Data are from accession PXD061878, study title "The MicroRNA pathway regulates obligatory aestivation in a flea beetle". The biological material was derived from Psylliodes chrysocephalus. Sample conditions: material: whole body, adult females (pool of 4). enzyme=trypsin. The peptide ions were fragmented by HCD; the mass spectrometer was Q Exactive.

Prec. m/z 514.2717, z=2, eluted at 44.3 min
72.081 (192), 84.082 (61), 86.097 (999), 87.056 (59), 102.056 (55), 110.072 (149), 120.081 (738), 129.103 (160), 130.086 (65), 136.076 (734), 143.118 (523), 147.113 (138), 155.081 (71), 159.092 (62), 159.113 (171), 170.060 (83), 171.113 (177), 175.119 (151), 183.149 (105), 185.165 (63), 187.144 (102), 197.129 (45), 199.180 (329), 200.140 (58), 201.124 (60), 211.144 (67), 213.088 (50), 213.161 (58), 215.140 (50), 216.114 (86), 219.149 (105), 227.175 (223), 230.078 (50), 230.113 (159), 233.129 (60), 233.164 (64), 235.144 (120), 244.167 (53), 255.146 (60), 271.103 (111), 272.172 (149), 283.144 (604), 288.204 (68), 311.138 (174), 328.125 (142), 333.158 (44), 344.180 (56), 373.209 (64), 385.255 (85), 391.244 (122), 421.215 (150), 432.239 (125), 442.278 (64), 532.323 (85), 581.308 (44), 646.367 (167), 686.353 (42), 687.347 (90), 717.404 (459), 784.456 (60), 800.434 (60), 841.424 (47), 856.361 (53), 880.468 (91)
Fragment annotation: 86.097 (immonium L/I), 87.056 (immonium N), 120.081 (immonium F), 136.076 (immonium Y), 175.119 (y1), 183.149 (internal-IP-28), 211.144 (internal-IP), 255.146 (y2-17), 272.172 (y2), 283.144 (a2), 311.138 (b2), 333.158 (internal-ANF), 385.255 (y3), 532.323 (y4), 646.367 (y5), 717.404 (y6), 880.468 (y7)
Candidates: {"FYANFIPR": 0.99}
PTMs: none
Molecular formula: C51H70N12O11
Precursor mass error: +0.1 ppm
Matched intensity: 49%
Cleavages seen: 7 of 7
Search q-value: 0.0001
Observed mass: 1026.529 Da
Residues the ladder does not order: none